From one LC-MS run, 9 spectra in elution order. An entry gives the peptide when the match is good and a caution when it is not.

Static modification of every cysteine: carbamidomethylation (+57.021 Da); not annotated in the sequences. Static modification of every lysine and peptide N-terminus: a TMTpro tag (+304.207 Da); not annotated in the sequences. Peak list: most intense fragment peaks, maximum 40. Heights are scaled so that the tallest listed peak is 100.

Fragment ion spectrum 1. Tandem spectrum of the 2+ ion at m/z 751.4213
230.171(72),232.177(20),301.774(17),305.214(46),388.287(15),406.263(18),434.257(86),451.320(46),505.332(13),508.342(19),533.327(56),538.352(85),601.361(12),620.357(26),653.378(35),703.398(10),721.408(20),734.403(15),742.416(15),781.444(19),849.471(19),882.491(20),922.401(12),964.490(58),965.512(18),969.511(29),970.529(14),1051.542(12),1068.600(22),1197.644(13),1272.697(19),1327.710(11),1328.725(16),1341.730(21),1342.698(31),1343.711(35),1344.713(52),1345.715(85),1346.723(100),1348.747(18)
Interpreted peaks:
  305.21 cleaved tag
  406.26 a1+
  434.26 b1+
  451.32 y1+
  505.33 a2+
  533.33 b2+
  538.35 y2+
  620.36 b3+
  653.38 y3+
  703.40 b4-H2O+
  721.41 b4+
  742.42 parent-H2O++
  781.44 y4+
  849.47 b5+
  882.49 y5+
  964.49 b6+
  969.51 y6+
  1068.60 y7+
Putative peptide: EVSTQDSK, probability 99%

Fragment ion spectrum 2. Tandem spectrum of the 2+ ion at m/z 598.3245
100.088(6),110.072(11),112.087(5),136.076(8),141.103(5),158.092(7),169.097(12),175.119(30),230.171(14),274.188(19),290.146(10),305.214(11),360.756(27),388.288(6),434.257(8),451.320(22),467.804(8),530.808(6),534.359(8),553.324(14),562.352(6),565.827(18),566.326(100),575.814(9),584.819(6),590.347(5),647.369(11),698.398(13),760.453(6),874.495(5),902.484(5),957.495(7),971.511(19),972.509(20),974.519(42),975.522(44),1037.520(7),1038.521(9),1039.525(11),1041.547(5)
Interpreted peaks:
  112.09 immonium R-NH3
  158.09 y1-NH3+
  175.12 y1+
  305.21 cleaved tag
  434.26 b1+
  562.35 a3+
  566.33 parent-CH4SO++
  590.35 b3+
  647.37 b4+
  698.40 y7-CH4SO+
  760.45 b5+
  874.50 b6+
Putative peptide: EGVGLNM(+15.99)R, probability 90%

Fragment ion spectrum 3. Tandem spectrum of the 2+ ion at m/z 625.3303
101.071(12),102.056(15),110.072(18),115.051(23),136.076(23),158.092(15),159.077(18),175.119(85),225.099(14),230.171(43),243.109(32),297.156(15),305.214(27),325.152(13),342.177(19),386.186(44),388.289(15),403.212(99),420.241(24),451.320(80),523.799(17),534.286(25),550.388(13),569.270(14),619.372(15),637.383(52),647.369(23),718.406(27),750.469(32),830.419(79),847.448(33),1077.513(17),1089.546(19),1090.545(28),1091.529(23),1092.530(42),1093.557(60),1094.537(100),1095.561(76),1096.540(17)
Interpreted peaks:
  102.06 immonium E
  158.09 y1-NH3+
  175.12 y1+
  305.21 cleaved tag
  386.19 y3-NH3+
  403.21 y3+
  420.24 b1+
  534.29 b2+
  619.37 a3+
  647.37 b3+
  718.41 b4+
  830.42 y7+
  847.45 b5+
Putative peptide: DNIAEPMR, probability 99%

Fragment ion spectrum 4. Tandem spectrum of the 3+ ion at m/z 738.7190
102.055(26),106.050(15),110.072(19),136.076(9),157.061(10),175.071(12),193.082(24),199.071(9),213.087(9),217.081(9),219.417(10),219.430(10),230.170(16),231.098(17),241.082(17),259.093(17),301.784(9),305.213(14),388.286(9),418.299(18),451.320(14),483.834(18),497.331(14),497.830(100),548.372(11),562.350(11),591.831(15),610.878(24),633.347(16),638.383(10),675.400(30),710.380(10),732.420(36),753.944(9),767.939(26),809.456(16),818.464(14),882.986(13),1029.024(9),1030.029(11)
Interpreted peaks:
  102.06 immonium E
  110.07 immonium H
  305.21 cleaved tag
  591.83 b7++
  818.46 b4+
Putative peptide: DRLENIHIAESGPSESR, probability 60%; none of these, probability 40%

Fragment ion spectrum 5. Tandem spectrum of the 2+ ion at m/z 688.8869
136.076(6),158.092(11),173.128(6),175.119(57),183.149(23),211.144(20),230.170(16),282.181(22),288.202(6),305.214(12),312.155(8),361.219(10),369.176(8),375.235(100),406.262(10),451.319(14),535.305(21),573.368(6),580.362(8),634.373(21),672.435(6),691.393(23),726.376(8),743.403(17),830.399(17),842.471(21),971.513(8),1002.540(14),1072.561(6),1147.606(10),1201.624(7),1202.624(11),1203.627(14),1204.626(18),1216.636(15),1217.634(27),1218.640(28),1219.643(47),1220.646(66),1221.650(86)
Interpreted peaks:
  158.09 y1-NH3+
  175.12 y1+
  288.20 y2+
  305.21 cleaved tag
  312.16 internal-PVD
  369.18 internal-GPVD
  375.24 y3+
  406.26 b1+
  535.31 b2+
  634.37 b3+
  691.39 b4+
  726.38 y7-NH3+
  743.40 y7+
  842.47 y8+
  971.51 y9+
  1002.54 b7+
Putative peptide: TEVGPVDSLR, probability 99%

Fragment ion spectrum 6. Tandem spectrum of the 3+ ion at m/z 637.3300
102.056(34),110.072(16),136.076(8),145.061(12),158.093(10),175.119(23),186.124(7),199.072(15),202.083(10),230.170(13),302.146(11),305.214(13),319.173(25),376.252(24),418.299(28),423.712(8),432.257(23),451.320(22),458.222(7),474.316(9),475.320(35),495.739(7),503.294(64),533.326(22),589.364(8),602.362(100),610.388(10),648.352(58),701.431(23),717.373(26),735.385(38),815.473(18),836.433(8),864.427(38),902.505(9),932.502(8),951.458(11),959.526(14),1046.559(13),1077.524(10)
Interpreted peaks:
  102.06 immonium E
  145.06 internal-SG
  158.09 y1-NH3+
  175.12 y1+
  202.08 internal-SN
  302.15 y3-NH3+
  305.21 cleaved tag
  319.17 y3+
  418.30 b1+
  432.26 y4+
  503.29 y5+
  533.33 b2+
  602.36 y6+
  648.35 b3+
  701.43 y7+
  717.37 b4-H2O+
  735.39 b4+
  815.47 y8+
  836.43 a5+
  864.43 b5+
  902.51 y9+
  951.46 b6+
  959.53 y10+
  1046.56 y11+
Putative peptide: IDDSESGSNVVALGSR, probability 99%

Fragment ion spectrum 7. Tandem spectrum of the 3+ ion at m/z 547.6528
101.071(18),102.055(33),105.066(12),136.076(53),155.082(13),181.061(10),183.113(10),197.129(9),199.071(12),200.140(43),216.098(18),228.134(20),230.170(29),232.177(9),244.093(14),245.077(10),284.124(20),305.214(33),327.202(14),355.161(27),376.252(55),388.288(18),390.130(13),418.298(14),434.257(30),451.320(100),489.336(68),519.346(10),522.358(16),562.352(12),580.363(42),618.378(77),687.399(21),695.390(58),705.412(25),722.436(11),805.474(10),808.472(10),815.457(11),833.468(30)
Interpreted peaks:
  101.07 immonium Q
  102.06 immonium E
  216.10 internal-SQ
  245.08 internal-DE
  305.21 cleaved tag
  376.25 b1+
  451.32 y1+
  489.34 b2+
  562.35 y2-H2O+
  580.36 y2+
  618.38 b3+
  687.40 b4-H2O+
  695.39 y3+
  705.41 b4+
  805.47 a5+
  808.47 y4+
  815.46 b5-H2O+
  833.47 b5+
Putative peptide: ALESQIDEK, probability 99%

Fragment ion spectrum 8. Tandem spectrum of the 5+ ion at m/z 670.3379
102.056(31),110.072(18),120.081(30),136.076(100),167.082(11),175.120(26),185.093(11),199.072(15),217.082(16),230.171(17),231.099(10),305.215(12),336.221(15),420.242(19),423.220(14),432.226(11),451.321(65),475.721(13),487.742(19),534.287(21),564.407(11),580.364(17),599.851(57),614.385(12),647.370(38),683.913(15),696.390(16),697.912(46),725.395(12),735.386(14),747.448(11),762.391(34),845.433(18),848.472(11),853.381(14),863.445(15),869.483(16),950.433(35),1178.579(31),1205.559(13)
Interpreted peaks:
  102.06 immonium E
  120.08 immonium F
  136.08 immonium Y
  175.12 y1+
  305.22 cleaved tag
  475.72 y8++
  599.85 b6++
  697.91 b8++
  747.45 b9++
  853.38 y7+
  869.48 b11++
  950.43 y8+
  1205.56 y11+
Putative peptide: KETSSGPVVEDFEEPSAPSNYNEAR, probability 90%

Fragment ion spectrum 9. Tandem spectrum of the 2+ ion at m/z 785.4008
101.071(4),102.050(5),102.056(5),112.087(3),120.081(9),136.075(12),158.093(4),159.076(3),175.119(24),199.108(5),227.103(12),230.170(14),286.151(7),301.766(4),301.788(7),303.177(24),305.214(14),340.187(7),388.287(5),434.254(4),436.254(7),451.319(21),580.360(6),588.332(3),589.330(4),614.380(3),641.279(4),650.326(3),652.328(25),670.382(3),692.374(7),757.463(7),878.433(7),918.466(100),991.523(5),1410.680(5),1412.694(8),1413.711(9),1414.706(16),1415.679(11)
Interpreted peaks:
  101.07 immonium Q
  102.06 immonium E
  112.09 immonium R-NH3
  120.08 immonium F
  158.09 y1-NH3+
  175.12 y1+
  199.11 internal-PE-CO
  227.10 internal-PE
  286.15 y2-NH3+
  303.18 y2+
  305.21 cleaved tag
  340.19 internal-PEI
  436.25 b1+
  652.33 b3+
  692.37 y5+
  878.43 b5+
  918.47 y7+
Putative peptide: MTDPEIFEQR, probability 99%

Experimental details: Taxonomy: Arabidopsis thaliana. Sample conditions: material: seedlings; medium: MS solid medium. Digestion of the proteins employed trypsin. Run on Q Exactive HF, fragmented with HCD.